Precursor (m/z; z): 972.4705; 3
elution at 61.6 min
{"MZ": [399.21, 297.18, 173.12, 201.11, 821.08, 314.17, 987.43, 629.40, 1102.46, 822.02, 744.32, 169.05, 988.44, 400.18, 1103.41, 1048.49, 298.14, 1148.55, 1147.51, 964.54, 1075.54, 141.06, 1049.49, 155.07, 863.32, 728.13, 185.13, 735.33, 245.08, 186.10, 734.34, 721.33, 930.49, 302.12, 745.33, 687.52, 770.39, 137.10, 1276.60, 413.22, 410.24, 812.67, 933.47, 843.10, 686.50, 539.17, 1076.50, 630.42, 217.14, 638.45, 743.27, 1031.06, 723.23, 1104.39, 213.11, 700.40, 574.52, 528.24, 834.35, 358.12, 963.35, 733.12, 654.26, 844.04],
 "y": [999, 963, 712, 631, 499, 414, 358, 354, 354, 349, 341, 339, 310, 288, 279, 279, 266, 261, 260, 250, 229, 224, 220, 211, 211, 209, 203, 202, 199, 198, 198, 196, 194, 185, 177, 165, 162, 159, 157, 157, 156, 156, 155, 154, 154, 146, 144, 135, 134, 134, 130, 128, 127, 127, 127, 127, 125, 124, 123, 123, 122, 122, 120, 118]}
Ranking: {"TVLVYGHYDVQPAQLEDGWDTEPFK(+8.01)": "near certain, 99%"}
Molecular formula: C128[13C]6H191N29[15N]2O42
Monoisotopic mass: 2914.3905 Da
Matched intensity: 52%
Bonds covered: 18 of 24
Precursor neutral mass: 2914.390 Da
Fragment annotation: y_3 at 399.21 | a_2 at 173.12 | b_2 at 201.11 | y_14 2+ at 821.08 | b_3 at 314.17 | y_8 at 987.43 | y_5 at 629.40 | y_9 at 1102.46 | y_6 at 744.32 | y_3 13C at 400.18 | y_9 13C at 1103.41 | b_9 at 1048.49 | b_10 at 1147.51 | b_9 13C at 1049.49 | y_1 at 155.07 | y_7 at 930.49 | y_2 at 302.12 | y_6 13C at 745.33 | b_7 at 770.39 | y_1-H2O at 137.10 | b_4 at 413.22 | b_8 at 933.47 | b_15 2+ at 843.10 | y_5 13C at 630.42 | b_11 2+ at 638.45 | b_10 2+ at 574.52 | y_4 at 528.24

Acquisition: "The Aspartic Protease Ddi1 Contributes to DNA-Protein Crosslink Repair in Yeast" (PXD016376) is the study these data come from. The biological material was derived from Saccharomyces cerevisiae. Conditions of this sample: material: chromatin fraction. Enzymatic digestion was performed using trypsin. Instrument used: Orbitrap Fusion. Fragmentation used: HCD. MS2 resolution: low (0.5 m/z tolerance).